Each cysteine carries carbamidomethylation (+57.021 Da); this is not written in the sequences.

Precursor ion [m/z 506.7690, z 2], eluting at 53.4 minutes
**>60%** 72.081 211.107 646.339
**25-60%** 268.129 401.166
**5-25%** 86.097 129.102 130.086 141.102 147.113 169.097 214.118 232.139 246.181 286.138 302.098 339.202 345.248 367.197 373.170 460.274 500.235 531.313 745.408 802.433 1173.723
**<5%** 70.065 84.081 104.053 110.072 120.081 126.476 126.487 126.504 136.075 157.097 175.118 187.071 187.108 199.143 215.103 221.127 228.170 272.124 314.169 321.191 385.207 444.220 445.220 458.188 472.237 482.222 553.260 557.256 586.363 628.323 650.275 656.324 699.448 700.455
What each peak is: [(211.107, "b2"), (72.081, "imm V"), (646.339, "y6"), (268.129, "b3"), (401.166, "internal-VDAD"), (129.102, "y1-H2O"), (531.313, "y5"), (302.098, "internal-DAD"), (339.202, "a4"), (246.181, "y2"), (802.433, "y8"), (86.097, "imm L/I"), (147.113, "y1"), (745.408, "y7"), (345.248, "y3"), (460.274, "y4"), (367.197, "b4"), (286.138, "internal-VDA"), (130.086, "y1-NH3"), (482.222, "b5"), (84.081, "imm K-NH3"), (215.103, "internal-VD"), (157.097, "internal-GV"), (628.323, "y6-H2O"), (650.275, "b7-H2O"), (187.108, "internal-VD-CO"), (228.170, "y2-H2O"), (272.124, "internal-GVD"), (187.071, "internal-DA"), (553.260, "b6"), (314.169, "internal-DVV"), (385.207, "internal-ADVV"), (199.143, "internal-VV")]
Peptide call: IN[-17.0265]GVDADVVK
Estimated probability: 75%
Lower-ranked matches: anything else [25%]
Neutral mass: 1011.523 Da

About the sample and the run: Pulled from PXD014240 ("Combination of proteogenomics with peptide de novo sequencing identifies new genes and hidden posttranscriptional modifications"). The sample was prepared from Sordaria macrospora. Proteins were digested with trypsin.